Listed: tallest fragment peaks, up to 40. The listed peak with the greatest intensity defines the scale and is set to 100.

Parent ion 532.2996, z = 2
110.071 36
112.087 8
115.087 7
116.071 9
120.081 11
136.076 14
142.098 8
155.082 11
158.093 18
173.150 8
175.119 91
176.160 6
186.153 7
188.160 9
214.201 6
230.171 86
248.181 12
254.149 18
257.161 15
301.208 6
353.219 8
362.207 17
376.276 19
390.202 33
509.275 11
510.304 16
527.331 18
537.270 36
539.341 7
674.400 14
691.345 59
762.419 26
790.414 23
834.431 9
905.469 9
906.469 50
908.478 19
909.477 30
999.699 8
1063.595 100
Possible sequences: {"(+229.16)-C(+57.02)FPGVVR": "firm"}
PTMs: a TMT 6/10/11-plex tag on the N-terminus and carbamidomethylation on C1
Formula: C45[13C]4H79N12[15N]O11S
Calculated monoisotopic mass: 1062.5847 Da
Intensity explained: 69%
Bond coverage: 5 of 6
Protein match: 4'-phosphopantetheine phosphatase (PANK4, Q9NVE7)
Protein positions: 537-543
Measured neutral mass: 1062.585 Da
Order taken from the database: P3-G4
Ion assignments:
* 1063.595 = precursor
* 175.119 = y1
* 230.171 = tag ion
* 691.345 = b4
* 537.270 = b2
* 390.202 = b1
* 762.419 = a5
* 790.414 = b5
* 527.331 = y5
* 254.149 = internal-PGV
* 158.093 = y1-NH3
* 362.207 = a1
* 510.304 = y5-NH3
* 257.161 = y2-NH3
* 674.400 = y6
* 120.081 = F immonium
* 509.275 = a2
* 155.082 = internal-PG
* 112.087 = R-NH3 immonium
* 353.219 = internal-PGVV

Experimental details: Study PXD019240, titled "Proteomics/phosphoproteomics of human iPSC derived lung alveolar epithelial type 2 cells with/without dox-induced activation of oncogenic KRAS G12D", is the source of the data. Sample species: Homo sapiens. Conditions of this sample: strain: iPSC line with NKX2-1 GFP and SFTPC tdTomato reporters; material: iPSC-derived alveolar epithelial type 2 cells; genotype: doxycycline-inducible KRAS G12D in AAVS1; extract: whole proteome; tmt mix: doxycycline vs vehicle. The digesting enzyme was trypsin. MS/MS acquired on Q Exactive HF-X. Where isotope peaks gave a fragment's charge, it was converted to its singly charged m/z.